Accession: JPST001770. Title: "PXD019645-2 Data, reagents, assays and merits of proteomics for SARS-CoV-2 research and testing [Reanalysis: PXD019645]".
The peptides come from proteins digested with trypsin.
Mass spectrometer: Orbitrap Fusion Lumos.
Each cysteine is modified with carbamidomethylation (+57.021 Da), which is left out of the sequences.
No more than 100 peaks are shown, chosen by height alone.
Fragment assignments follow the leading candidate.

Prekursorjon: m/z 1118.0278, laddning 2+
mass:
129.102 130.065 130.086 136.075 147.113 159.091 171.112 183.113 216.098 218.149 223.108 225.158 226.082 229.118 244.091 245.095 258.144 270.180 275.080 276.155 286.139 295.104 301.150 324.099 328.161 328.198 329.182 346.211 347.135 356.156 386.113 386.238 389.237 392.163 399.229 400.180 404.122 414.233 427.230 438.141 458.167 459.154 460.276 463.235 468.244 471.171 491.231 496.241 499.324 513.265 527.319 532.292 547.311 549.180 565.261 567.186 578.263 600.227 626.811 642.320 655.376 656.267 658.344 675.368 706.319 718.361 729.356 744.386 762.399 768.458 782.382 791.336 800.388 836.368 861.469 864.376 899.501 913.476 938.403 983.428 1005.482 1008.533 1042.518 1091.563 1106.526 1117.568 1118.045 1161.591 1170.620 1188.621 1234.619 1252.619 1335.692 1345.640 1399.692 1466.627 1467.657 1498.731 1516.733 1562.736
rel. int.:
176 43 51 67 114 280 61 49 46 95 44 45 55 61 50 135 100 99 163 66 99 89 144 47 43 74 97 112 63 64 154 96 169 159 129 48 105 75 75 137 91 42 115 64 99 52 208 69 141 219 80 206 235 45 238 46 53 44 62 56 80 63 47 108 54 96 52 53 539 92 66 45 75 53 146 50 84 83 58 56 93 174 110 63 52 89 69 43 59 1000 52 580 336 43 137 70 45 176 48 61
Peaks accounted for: 129.102 (y1-H2O) | 130.086 (y1-NH3) | 136.075 (Imm-Y) | 147.113 (y1) | 171.112 (b2) | 258.144 (y2-H2O) | 270.180 (b3) | 276.155 (y2) | 286.139 (int. GVE) | 386.113 (int. ENC-H2O) | 389.237 (y3) | 392.163 (int. FPM[+15.9949]) | 399.229 (b4) | 400.180 (int. GVEN) | 404.122 (int. ENC) | 438.141 (int. NCY) | 460.276 (y4) | 471.171 (int. CYF) | 491.231 (int. PM[+15.9949]FV) | 496.241 (b5-NH3) | 513.265 (b5) | 547.311 (y5) | 567.186 (int. ENCY) | 578.263 (int. PM[+15.9949]FVS) | 626.811 (y11++) | 656.267 (b6-NH3) | 658.344 (y6-NH3) | 675.368 (y6) | 706.319 (int. PM[+15.9949]FVSQ) | 744.386 (y7-H2O) | 762.399 (y7) | 836.368 (b7) | 861.469 (y8) | 983.428 (b8) | 1008.533 (y9) | 1188.621 (y11-CH4SO) | 1234.619 (y11-H2O) | 1252.619 (y11) | 1335.692 (y12-CH4SO) | 1399.692 (y12) | 1562.736 (y13)
Peptide: LGVENCYFPM[+15.9949]FVSQSALEK
Probability: 0.99
Other contenders: -
Modifications: oxidation on M10
Formula: C100H151N23O31S2
Monoisotopic mass: 2234.0388 Da
Precursor mass error: +1.0 ppm
Intensity explained: 56%
Backbone bonds with an ion: 16 of 18
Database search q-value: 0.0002
Precursor neutral mass: 2234.041 Da
Likely also present: KGDILQIMSQDDATWWQAK (2+), giving 218.149 (y2) | 301.150 (b3) | 414.233 (b4) | 527.319 (b5) | 655.376 (b6) | 768.458 (b7) | 899.501 (b8) | 1005.482 (y8) | 1466.627 (y12) | 1516.733 (b14)